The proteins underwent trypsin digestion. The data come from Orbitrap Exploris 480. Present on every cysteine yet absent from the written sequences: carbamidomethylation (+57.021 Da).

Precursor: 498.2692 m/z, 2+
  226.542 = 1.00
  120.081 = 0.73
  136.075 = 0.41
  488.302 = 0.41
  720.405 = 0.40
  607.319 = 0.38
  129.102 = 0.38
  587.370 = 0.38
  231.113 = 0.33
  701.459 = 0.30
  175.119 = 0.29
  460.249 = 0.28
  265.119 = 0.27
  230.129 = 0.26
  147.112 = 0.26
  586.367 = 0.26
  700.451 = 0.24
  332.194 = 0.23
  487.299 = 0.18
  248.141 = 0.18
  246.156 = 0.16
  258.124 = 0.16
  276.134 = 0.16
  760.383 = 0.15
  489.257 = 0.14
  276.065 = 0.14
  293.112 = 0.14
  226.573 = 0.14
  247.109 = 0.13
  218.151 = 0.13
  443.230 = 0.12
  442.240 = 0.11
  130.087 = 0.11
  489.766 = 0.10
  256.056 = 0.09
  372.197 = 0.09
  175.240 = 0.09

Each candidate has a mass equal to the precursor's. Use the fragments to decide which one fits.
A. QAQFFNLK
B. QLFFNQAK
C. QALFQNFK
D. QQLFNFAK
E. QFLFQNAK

QFLFQNAK (E). Matched b and y ions per candidate: 1 for A, 4 for B, 2 for C, 2 for D and 7 for E.

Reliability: 0.99
Peak annotations:
mz,ion
120.081,imm(F)
129.102,y1-18
130.087,y1-17
147.112,y1
218.151,y2
248.141,a2
258.124,b2-18
276.134,b2
332.194,y3
372.197,b3-17
442.240,y4-18
443.230,y4-17
460.249,y4
489.257,precursor-18^2+
607.319,y5
720.405,y6
760.383,b6-18